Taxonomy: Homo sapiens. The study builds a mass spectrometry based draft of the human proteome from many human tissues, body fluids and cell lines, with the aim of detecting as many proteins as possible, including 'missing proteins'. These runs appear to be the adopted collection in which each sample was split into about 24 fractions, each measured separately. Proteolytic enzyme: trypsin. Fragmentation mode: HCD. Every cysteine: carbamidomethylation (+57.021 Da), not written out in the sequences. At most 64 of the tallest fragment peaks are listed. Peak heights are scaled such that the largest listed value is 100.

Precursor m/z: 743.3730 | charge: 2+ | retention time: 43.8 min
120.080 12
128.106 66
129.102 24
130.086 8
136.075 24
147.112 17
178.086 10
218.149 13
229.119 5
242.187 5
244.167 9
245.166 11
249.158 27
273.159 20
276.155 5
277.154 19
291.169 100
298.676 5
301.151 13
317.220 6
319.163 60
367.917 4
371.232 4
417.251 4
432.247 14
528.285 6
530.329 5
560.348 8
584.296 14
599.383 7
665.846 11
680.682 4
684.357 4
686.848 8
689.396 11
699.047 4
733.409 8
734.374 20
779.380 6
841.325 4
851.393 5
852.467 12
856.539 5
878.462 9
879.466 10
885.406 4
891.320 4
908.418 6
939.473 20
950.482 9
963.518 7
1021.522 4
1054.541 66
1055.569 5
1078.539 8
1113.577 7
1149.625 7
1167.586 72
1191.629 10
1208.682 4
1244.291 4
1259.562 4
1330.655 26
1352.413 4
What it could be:
  (+42.01)-LYIDSYEKDVAK - 99%
Mods: acetylation on the N-terminus; Precursor error: -5.7 ppm; Explained intensity: 60%; Backbone bonds with an ion: 7 of 11; Protein: Phosphoglucomutase-1 (PGM1, P36871); Protein positions: 516-527; Measured neutral mass: 1484.731 Da
Peak assignments:
120.080 12 none
128.106 66 a1
129.102 24 y1-H2O
130.086 8 y1-NH3
136.075 24 immonium Y
147.112 17 y1
178.086 10 none
218.149 13 y2
229.119 5 int ID
242.187 5 none
244.167 9 none
245.166 11 none
249.158 27 int YI-CO
273.159 20 none
276.155 5 none
277.154 19 int YI
291.169 100 a2
298.676 5 none
301.151 13 b2-H2O
317.220 6 y3
319.163 60 b2
367.917 4 none
371.232 4 none
417.251 4 none
432.247 14 b3
528.285 6 none
530.329 5 none
560.348 8 none
584.296 14 y10^2+
599.383 7 none
665.846 11 none
680.682 4 none
684.357 4 none
686.848 8 none
689.396 11 none
699.047 4 none
733.409 8 none
734.374 20 prec-H2O^2+
779.380 6 none
841.325 4 none
851.393 5 none
852.467 12 none
856.539 5 none
878.462 9 none
879.466 10 none
885.406 4 none
891.320 4 none
908.418 6 none
939.473 20 y8
950.482 9 none
963.518 7 none
1021.522 4 none
1054.541 66 none
1055.569 5 none
1078.539 8 none
1113.577 7 none
1149.625 7 none
1167.586 72 y10
1191.629 10 none
1208.682 4 none
1244.291 4 none
1259.562 4 none
1330.655 26 y11
1352.413 4 none